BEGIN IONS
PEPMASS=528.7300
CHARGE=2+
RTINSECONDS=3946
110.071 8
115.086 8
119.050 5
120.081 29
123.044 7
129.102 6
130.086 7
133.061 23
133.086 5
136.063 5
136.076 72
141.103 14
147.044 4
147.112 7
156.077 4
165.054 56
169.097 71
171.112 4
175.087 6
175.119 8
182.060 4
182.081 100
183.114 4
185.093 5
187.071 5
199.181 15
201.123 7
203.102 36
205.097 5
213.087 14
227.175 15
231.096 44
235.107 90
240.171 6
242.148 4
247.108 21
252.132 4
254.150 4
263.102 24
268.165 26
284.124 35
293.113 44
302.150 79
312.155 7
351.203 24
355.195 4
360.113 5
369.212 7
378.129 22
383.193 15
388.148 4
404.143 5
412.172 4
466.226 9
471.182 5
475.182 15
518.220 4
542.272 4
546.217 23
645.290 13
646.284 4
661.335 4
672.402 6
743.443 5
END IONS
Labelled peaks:
y1: 182.081
y3: 412.172
b2: 263.102
b3: 378.129
b4: 475.182
b5: 546.217
b6: 645.290
y2-H2O: 293.113
a2: 235.107
internal PAV: 268.165
internal DPA: 284.124
internal PAVT: 369.212
internal DPAV: 383.193
Imm-F: 120.081
Imm-Y: 136.076
Plausible peptides:
* DFDPAVTEY [99%]
Modified residues: none
Theoretical neutral mass: 1055.4448 Da
Cleavages seen: 6 of 8
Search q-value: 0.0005
Protein match: Fructose-1,6-bisphosphatase 1 (FBP1, P09467)
Protein's organism: Homo sapiens
Cleavage: one end was not made by the enzyme
Residues the ladder does not order: D1-F2, T7-E8

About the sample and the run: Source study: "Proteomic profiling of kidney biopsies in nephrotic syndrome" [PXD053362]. Organism of origin: Homo sapiens. Conditions of this sample: material: laser-microdissected kidney biopsy tissue (FFPE); clinical group: idiopathic nephrotic syndrome. Digestion enzyme: trypsin. Instrument and fragmentation method: Orbitrap Exploris 480, HCD.